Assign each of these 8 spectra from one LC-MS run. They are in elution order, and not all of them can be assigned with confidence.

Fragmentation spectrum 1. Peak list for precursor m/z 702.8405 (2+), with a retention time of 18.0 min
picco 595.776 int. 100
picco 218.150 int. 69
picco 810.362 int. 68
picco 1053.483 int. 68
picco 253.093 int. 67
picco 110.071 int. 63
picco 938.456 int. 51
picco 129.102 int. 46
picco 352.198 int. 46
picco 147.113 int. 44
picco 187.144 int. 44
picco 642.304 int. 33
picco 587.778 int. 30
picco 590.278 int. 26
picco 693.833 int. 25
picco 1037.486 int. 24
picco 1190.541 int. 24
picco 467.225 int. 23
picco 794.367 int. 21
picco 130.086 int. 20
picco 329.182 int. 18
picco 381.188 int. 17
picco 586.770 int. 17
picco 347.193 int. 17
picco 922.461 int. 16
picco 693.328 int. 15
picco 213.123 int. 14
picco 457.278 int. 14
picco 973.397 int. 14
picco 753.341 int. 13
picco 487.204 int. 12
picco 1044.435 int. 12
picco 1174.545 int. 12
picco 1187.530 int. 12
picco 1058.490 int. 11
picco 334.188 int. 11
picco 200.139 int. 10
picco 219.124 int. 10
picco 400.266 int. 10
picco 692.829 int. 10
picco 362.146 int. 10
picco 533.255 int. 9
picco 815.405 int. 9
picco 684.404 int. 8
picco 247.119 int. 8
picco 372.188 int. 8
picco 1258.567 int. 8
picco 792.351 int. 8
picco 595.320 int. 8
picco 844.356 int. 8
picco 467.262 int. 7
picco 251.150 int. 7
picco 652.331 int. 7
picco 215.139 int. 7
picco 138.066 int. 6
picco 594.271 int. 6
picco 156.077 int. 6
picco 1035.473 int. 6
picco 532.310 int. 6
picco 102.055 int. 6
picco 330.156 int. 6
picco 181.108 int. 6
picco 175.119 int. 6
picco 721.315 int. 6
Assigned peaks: none
Candidate: unassigned

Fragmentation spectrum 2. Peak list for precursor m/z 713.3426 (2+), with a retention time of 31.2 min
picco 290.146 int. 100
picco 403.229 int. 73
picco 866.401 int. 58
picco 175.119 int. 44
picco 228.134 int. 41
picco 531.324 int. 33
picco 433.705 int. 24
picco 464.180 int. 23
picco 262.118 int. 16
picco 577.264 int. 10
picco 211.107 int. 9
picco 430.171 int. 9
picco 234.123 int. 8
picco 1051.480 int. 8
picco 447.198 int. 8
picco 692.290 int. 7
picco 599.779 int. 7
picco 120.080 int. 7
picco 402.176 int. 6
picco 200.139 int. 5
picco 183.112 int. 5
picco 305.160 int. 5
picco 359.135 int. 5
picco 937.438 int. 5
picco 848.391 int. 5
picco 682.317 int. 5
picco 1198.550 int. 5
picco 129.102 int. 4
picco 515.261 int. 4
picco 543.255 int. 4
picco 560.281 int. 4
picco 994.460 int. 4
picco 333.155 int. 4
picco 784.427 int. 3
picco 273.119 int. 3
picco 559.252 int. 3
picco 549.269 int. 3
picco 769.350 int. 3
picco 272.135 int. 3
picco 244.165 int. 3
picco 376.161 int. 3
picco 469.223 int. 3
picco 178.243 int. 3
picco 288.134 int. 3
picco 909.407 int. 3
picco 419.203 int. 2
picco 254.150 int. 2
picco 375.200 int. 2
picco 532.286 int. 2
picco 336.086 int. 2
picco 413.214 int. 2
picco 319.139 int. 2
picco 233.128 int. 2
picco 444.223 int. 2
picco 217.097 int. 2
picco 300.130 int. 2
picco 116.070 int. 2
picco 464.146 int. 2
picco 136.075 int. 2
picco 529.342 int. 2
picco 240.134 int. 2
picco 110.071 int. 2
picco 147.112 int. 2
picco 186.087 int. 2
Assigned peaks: y1+ 175.119, y2+ 290.146, y3+ 403.229, y4+ 531.324, y5+ 682.317, y6+ 769.350, y7+ 866.401, y7++ 433.705, y8+ 937.438, y8++ 469.223, y9+ 994.460, y10+ 1051.480, y11+ 1198.550, y11++ 599.779, b2+ 228.134, b3+ 375.200, b6+ 560.281, y2-H2O+ 272.135, y2-NH3+ 273.119, y7-H2O+ 848.391, b2-NH3+ 211.107, b6-NH3+ 543.255, a2+ 200.139, a6+ 532.286, internal GGA 186.087, internal NF-CO 234.123, internal NF 262.118, internal NFG 319.139, internal FGGA 333.155, internal PSC(+47.98) 336.086, internal NFGG 376.161, internal PSC(+47.98)K 464.180, internal PSC(+47.98)KI 577.264, internal PSC(+47.98)KID 692.290, immonium F 120.080
Candidate: INFGGAPSC(+47.98)KIDR (confidence 90%)

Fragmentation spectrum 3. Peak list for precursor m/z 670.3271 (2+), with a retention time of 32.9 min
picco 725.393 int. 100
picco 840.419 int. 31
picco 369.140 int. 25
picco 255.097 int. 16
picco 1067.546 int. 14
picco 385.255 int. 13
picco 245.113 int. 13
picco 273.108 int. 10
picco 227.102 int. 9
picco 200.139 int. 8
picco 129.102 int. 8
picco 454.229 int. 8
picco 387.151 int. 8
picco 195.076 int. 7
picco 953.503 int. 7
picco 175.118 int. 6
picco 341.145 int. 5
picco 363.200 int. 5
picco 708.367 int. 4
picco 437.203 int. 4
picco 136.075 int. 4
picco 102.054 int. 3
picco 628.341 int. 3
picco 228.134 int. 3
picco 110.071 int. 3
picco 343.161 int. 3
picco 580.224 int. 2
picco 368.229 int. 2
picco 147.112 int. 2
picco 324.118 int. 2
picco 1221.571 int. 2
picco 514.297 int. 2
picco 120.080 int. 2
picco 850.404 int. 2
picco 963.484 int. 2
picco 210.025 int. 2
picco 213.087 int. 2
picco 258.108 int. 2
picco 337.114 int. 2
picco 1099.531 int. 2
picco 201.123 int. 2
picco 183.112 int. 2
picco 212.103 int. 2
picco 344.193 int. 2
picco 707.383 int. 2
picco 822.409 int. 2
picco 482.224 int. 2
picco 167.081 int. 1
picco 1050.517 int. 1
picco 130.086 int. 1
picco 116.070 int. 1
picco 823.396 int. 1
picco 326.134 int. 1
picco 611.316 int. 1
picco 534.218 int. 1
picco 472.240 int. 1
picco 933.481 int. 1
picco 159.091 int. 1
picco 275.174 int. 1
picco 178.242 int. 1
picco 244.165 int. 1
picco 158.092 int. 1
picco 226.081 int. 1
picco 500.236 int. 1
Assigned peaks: y1+ 175.118, y3+ 385.255, y4+ 514.297, y5+ 628.341, y6+ 725.393, y6++ 363.200, y7+ 840.419, y8+ 953.503, y9+ 1067.546, b2+ 273.108, b3+ 387.151, b4+ 500.236, y1-NH3+ 158.092, y3-NH3+ 368.229, y5-NH3+ 611.316, y6-H2O+ 707.383, y6-NH3+ 708.367, y7-H2O+ 822.409, y7-NH3+ 823.396, y9-NH3+ 1050.517, b2-H2O+ 255.097, b3-H2O+ 369.140, b4-H2O+ 482.224, a1+ 116.070, a2+ 245.113, a4+ 472.240, internal NI-CO 200.139, internal PN 212.103, internal DP 213.087, internal EP 227.102, internal NI 228.134, internal PNE 341.145, internal NID 343.161, internal NEPL 454.229, immonium E 102.054
Candidate: E(+14.02)ENIDPNEPLR (confidence 45%); alternatively EE(+14.02)NIDPNEPLR (confidence 45%)
The peaks do not settle the modification site.

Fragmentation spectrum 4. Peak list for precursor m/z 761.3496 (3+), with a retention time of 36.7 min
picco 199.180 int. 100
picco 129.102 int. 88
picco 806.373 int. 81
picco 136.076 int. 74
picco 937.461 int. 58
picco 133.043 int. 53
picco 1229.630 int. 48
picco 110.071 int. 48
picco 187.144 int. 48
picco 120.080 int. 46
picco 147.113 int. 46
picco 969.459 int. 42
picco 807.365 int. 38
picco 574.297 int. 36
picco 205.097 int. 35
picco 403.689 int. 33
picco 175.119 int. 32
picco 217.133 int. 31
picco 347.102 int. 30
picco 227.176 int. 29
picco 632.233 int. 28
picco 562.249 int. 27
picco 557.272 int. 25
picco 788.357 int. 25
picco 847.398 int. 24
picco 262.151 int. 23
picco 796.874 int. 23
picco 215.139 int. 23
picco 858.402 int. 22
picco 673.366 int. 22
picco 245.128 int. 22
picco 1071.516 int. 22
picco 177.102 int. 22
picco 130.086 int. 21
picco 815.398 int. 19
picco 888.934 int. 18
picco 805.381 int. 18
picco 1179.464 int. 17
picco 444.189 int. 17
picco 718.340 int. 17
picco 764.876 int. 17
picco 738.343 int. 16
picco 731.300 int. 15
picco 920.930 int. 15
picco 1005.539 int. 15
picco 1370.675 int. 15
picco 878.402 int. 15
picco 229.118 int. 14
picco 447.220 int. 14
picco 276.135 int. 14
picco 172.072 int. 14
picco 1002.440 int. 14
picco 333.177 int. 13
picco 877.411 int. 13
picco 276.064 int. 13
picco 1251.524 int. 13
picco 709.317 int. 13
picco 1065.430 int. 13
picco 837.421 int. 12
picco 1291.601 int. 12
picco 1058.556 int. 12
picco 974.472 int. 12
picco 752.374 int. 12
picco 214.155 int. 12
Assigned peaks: y1+ 147.113, y3+ 333.177, y4+ 447.220, y5+ 562.249, y6+ 709.317, y7+ 806.373, y7++ 403.689, y8+ 877.411, b2+ 227.176, b7+ 858.402, b10+ 1071.516, b12+ 1291.601, y1-H2O+ 129.102, y1-NH3+ 130.086, y7-H2O+ 788.357, y12-NH3+ 1251.524, b5-H2O+ 574.297, a2+ 199.180, immonium H 110.071, immonium F 120.080, immonium Y 136.076
Candidate: LISDYHEVGGYGNAPFN(+0.98)NGEK (confidence 75%); alternatively LISDYHEVGGYGNAPFNN(+0.98)GEK (confidence 25%)
The peaks do not settle the modification site.

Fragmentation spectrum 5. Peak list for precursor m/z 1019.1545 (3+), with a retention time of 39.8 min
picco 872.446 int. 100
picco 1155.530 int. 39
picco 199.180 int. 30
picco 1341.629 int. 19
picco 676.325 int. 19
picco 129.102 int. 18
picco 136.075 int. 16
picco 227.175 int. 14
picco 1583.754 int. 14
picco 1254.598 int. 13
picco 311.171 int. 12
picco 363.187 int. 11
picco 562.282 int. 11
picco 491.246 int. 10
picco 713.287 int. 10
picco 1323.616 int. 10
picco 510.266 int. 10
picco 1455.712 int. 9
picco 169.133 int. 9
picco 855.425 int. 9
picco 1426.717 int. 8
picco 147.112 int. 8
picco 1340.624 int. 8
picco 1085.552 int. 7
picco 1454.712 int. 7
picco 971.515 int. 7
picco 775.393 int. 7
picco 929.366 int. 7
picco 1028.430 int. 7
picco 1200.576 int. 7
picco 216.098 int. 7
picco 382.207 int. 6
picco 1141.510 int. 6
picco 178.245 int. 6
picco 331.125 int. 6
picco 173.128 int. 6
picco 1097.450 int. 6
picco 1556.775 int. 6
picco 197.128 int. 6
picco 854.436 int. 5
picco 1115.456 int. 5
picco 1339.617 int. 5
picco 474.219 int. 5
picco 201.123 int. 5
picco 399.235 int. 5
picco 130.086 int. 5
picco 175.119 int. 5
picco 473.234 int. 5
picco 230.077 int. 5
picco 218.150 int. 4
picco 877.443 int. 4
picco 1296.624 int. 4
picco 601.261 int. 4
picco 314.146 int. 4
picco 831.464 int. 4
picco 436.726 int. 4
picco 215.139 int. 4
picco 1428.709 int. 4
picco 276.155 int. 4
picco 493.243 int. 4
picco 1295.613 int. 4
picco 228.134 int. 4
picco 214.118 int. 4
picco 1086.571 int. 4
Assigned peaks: y1+ 147.112, y2+ 276.155, y3+ 363.187, y4+ 491.246, y5+ 562.282, y6+ 676.325, y7+ 775.393, y8+ 872.446, y8++ 436.726, y9+ 971.515, y10+ 1085.552, y11+ 1200.576, b2+ 227.175, b7+ 877.443, b9+ 1155.530, b10+ 1254.598, b11+ 1341.629, b12+ 1454.712, b13+ 1583.754, y1-H2O+ 129.102, y1-NH3+ 130.086, y4-H2O+ 473.234, y4-NH3+ 474.219, y8-H2O+ 854.436, y8-NH3+ 855.425, b11-H2O+ 1323.616, a2+ 199.180, a12+ 1426.717, internal VP-CO 169.133, internal SI-CO 173.128, internal VP 197.128, internal SI 201.123, internal NV 214.118, internal IT 215.139, internal NT 216.098, internal DN 230.077, internal NVP 311.171, internal NAQ 314.146, internal NTD 331.125, internal PVNA 382.207, internal PVNAQ 510.266, immonium Y 136.075, b12+ isotope 1455.712
Candidate: IITDYRDYDVSIEGNTDNVPVNAQSEK (confidence 75%)

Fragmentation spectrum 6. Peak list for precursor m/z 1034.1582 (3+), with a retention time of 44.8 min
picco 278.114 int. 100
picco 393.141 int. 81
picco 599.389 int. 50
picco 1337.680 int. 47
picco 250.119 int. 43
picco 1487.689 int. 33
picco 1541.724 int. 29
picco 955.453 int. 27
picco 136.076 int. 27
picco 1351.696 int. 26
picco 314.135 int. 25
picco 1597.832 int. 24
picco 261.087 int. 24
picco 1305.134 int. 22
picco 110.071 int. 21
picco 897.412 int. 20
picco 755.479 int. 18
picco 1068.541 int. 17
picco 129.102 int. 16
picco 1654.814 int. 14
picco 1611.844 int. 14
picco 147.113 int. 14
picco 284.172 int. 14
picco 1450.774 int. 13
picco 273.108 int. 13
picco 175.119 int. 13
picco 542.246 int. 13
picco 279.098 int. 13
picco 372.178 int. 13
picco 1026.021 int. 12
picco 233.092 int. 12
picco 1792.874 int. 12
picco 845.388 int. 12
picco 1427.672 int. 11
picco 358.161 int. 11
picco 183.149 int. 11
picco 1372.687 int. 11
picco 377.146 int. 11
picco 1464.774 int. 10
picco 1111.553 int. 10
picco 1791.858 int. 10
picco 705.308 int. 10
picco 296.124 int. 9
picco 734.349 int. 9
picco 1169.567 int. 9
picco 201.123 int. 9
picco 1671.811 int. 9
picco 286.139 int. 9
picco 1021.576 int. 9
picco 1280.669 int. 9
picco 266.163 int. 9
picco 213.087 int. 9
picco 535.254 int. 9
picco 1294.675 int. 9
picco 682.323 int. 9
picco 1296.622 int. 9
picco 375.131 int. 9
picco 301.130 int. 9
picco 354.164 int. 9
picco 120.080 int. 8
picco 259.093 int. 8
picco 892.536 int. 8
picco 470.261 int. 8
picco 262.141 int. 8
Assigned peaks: y1+ 147.113, y2+ 284.172, y6+ 734.349, y7+ 897.412, y9+ 1111.553, y13+ 1541.724, y14+ 1654.814, y15+ 1791.858, y22++ 1305.134, y1-H2O+ 129.102, y2-H2O+ 266.163, y22-NH3++ 1296.622, immonium H 110.071, immonium F 120.080, immonium Y 136.076, y15+ isotope 1792.874
Candidate: N(+0.98)FEVPTDLDYLHITTNNTIYGTEYHK picked at isotope +1 (confidence 85%)

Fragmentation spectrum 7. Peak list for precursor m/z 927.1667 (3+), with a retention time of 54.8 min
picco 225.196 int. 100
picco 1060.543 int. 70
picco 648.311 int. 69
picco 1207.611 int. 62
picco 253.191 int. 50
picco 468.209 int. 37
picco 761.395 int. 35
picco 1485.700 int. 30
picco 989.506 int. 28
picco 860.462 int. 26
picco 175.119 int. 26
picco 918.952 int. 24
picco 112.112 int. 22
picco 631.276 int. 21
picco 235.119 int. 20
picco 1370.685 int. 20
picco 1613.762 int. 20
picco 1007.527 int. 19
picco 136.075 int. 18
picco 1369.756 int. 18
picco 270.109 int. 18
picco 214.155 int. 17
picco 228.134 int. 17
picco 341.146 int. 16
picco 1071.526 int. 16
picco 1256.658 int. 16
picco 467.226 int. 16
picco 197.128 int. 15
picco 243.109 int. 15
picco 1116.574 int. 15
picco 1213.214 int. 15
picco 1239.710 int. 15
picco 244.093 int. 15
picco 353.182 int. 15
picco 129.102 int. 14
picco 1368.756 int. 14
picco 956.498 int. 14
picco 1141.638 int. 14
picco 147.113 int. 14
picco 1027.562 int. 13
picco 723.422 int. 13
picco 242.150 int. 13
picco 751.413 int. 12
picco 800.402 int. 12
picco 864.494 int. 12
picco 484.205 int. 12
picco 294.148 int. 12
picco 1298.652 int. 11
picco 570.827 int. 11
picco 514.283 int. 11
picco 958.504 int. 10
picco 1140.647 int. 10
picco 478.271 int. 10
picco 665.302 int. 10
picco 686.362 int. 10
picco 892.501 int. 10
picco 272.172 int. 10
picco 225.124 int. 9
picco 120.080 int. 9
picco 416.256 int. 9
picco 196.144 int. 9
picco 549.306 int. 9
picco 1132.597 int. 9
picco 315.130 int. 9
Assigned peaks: y1+ 147.113, y2+ 294.148, y4+ 478.271, y5+ 549.306, y6+ 686.362, y7+ 800.402, y9+ 956.498, y10+ 1071.526, y12+ 1298.652, y17++ 958.504, b2+ 253.191, b3+ 416.256, b6+ 751.413, b7+ 864.494, b8+ 1027.562, b8++ 514.283, b9+ 1140.647, b9++ 570.827, b10+ 1239.710, b11+ 1368.756, y1-H2O+ 129.102, y9-CH4SO+ 892.501, y10-CH4SO+ 1007.527, a1+ 112.112, a2+ 225.196, a6+ 723.422, immonium Y 136.075, b11+ isotope 1369.756
Candidate: (+26.02)-LIYTPHIYLVELNIDGVNHAAIM(+15.99)K (confidence 70%)

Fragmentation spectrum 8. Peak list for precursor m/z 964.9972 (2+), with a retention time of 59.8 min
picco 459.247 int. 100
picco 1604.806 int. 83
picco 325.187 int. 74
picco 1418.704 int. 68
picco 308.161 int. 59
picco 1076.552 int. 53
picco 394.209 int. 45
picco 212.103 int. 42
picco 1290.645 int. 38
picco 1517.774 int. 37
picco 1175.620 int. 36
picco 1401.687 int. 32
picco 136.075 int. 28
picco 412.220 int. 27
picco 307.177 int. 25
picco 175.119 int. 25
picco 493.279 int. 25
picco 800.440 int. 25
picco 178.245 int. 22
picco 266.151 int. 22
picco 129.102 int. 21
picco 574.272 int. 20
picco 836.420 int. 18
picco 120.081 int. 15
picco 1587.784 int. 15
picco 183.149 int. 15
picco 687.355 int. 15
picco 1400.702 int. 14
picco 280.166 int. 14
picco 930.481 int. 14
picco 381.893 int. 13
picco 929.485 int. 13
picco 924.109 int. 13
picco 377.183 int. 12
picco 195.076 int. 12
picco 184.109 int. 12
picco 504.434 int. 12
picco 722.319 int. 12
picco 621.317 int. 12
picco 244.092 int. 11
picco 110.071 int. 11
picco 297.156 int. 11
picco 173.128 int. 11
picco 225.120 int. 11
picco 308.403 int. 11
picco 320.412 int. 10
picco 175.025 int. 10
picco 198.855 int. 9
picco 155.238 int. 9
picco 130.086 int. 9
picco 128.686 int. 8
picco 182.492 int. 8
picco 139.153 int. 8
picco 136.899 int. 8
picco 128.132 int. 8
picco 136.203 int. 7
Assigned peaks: none
Candidate: unknown

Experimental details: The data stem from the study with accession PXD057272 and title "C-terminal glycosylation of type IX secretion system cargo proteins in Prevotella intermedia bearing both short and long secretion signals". Species sampled: Prevotella intermedia ATCC 25611 = DSM 20706. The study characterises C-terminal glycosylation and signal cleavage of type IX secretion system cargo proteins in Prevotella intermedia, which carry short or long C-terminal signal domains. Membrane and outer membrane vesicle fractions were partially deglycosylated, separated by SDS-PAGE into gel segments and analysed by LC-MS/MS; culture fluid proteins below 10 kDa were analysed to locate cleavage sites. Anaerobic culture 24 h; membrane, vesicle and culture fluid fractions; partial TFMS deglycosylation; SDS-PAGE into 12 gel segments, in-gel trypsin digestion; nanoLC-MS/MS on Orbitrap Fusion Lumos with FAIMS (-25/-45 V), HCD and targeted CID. Protease for the digest: trypsin. Instrument = Orbitrap Fusion Lumos.